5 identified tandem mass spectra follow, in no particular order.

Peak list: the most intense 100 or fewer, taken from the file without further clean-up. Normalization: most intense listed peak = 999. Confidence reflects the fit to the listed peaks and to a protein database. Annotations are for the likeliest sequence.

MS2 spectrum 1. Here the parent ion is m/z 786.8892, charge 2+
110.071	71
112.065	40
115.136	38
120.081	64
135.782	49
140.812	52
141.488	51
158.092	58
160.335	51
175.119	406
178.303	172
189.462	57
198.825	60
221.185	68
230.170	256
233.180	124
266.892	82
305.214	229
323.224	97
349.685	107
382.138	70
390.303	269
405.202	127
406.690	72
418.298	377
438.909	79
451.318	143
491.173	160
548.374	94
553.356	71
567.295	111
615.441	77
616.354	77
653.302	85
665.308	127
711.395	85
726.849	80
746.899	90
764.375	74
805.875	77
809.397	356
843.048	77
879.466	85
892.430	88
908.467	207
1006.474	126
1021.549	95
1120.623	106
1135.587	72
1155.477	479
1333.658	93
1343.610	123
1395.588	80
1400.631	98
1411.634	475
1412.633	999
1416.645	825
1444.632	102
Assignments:
y1-NH3: 158.092
y1: 175.119
tag ion: 305.214
a1: 390.303
b1: 418.298
internal C[+45.9877]NQV: 491.173
b2: 567.295
y5: 665.308
y6: 764.375
b4: 809.397
y7: 892.430
b5: 908.467
y8: 1006.474
b6: 1021.549
b7: 1120.623
y9: 1155.477
Match: [+304.2071]-IC[+45.9877]NQVLVC[+45.9877]ER
Assignment confidence: fairly confident

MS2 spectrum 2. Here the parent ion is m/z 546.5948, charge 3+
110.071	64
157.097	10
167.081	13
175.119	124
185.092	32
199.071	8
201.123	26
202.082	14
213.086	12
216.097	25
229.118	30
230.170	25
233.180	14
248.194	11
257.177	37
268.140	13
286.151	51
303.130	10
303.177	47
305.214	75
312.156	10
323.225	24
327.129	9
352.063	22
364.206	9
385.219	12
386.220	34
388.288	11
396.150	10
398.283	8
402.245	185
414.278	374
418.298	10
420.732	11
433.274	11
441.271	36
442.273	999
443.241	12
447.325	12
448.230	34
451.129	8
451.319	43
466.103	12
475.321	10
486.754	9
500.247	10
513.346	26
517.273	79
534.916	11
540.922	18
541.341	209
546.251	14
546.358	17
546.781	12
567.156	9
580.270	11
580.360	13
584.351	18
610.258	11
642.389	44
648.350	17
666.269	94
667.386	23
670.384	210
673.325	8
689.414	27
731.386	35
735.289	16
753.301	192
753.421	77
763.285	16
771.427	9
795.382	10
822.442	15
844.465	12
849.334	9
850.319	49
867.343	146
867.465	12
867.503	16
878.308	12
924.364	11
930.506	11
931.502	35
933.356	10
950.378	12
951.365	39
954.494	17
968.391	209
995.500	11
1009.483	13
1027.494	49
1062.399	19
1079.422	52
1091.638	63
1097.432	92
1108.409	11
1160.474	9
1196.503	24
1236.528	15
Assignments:
Imm-H: 110.071
y1: 175.119
internal VE-CO: 201.123
internal NS: 202.082
internal TN: 216.097
internal VE: 229.118
y2-NH3: 286.151
internal TNS: 303.130
y2: 303.177
tag ion: 305.214
internal SC[+45.9877]D: 352.063
y3-NH3: 385.219
b4++: 386.220
y3: 402.245
a1: 414.278
b1: 442.273
b5++: 443.241
internal SC[+45.9877]DV: 451.129
internal NSC[+45.9877]D: 466.103
b6++: 486.754
y4-NH3: 500.247
a2: 513.346
y4: 517.273
precursor-NH3+++: 540.922
b2: 541.341
b8-NH3++: 610.258
a3: 642.389
y5: 666.269
b3: 670.384
y6-H2O: 735.289
y6: 753.301
b4-H2O: 753.421
b4: 771.427
y7-H2O: 849.334
y7-NH3: 850.319
y7: 867.343
b5-H2O: 867.465
y8-H2O: 950.378
y8-NH3: 951.365
b6-H2O: 954.494
y8: 968.391
y9-H2O: 1079.422
y9: 1097.432
y10: 1196.503
b8: 1236.528
Match: [+304.2071]-HVETNSC[+45.9877]DVQR
Assignment confidence: fairly confident

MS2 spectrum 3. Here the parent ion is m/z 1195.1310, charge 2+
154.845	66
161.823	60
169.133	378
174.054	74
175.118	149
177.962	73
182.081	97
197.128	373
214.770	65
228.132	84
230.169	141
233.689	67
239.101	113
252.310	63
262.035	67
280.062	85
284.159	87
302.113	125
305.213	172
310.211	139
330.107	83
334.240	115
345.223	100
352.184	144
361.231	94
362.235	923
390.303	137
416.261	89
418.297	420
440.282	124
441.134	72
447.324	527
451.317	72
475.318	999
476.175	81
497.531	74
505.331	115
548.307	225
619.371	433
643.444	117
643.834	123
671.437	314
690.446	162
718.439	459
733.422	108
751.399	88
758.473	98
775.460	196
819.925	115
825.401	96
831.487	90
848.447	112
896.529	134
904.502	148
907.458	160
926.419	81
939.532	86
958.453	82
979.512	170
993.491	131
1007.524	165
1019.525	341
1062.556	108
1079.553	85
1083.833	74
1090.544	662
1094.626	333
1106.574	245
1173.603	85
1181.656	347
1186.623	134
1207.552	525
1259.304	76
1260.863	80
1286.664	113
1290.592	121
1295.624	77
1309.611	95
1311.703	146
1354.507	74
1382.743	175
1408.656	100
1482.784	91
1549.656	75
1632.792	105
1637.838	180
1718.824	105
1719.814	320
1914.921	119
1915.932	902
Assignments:
y1: 175.118
internal PVS: 284.159
tag ion: 305.213
internal LPV: 310.211
a1: 334.240
y3: 345.223
b1: 362.235
y4: 416.261
a2: 447.324
b2: 475.318
a4: 643.444
b4: 671.437
b5: 758.473
y9: 896.529
b6: 907.458
b8: 1079.553
y11: 1094.626
y12: 1181.656
precursor-NH3++: 1186.623
b10: 1295.624
y15: 1482.784
b14: 1718.824
y19: 1914.921
Match: [+304.2071]-GLPVSC[+45.9877]TAESPTPQALAAGIR
Assignment confidence: fairly confident

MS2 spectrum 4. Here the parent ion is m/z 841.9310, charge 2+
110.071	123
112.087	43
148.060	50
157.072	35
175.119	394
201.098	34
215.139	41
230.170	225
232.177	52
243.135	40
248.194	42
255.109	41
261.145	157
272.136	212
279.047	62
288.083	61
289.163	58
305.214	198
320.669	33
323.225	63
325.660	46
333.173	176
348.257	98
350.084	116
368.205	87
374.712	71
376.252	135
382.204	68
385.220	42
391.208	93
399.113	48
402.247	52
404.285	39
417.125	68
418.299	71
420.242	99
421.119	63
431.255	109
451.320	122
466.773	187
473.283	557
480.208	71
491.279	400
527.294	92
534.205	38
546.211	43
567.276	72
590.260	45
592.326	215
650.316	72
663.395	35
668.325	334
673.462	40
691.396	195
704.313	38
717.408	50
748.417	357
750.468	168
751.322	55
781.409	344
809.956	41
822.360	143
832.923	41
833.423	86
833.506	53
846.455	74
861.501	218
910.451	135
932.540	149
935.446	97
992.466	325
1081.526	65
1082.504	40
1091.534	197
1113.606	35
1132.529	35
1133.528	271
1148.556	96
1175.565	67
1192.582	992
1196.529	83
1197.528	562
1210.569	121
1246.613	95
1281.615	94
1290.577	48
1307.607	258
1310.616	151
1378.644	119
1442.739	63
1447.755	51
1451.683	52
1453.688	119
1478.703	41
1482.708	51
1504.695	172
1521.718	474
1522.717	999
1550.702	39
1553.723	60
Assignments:
Imm-R-NH3: 112.087
y1: 175.119
y2-NH3: 272.136
internal C[+45.9877]E: 279.047
y2: 289.163
tag ion: 305.214
a1: 348.257
internal AC[+45.9877]E: 350.084
b1: 376.252
y3-NH3: 385.220
y3: 402.247
internal AC[+45.9877]EA: 421.119
y4: 473.283
b2: 491.279
b3: 592.326
a4: 663.395
b4: 691.396
b5: 748.417
y6: 751.322
y7: 822.360
precursor-H2O++: 832.923
precursor-NH3++: 833.423
a6: 833.506
b6: 861.501
b7: 932.540
y8: 935.446
y9: 992.466
b8: 1081.526
y10: 1091.534
y11-NH3: 1175.565
y11: 1192.582
b9: 1210.569
b10: 1281.615
y12-NH3: 1290.577
y12: 1307.607
Match: [+304.2071]-ADTVGLAC[+45.9877]EAINR
Assignment confidence: fairly confident

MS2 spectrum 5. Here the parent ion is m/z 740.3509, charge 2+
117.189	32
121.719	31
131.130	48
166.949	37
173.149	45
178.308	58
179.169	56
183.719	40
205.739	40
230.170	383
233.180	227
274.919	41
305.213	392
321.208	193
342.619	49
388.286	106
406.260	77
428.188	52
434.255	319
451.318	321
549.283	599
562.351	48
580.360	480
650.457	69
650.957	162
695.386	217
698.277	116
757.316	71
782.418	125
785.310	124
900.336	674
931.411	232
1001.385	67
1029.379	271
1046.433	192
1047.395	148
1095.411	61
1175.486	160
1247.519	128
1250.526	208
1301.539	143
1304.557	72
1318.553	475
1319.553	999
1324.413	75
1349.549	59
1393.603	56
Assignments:
tag ion: 305.213
a1: 406.260
b1: 434.255
y1: 451.318
b2: 549.283
y2-H2O: 562.351
y2: 580.360
y3: 695.386
b3: 698.277
a4: 757.316
y4: 782.418
b4: 785.310
b5: 900.336
y5: 931.411
a6: 1001.385
b6: 1029.379
y6: 1046.433
Match: [+304.2071]-EDC[+45.9877]SDEK[+304.2071]
Assignment confidence: fairly confident

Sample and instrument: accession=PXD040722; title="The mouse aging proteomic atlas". The origin of the sample is Mus musculus. Proteolysis was carried out with trypsin. The data come from Orbitrap Fusion Lumos.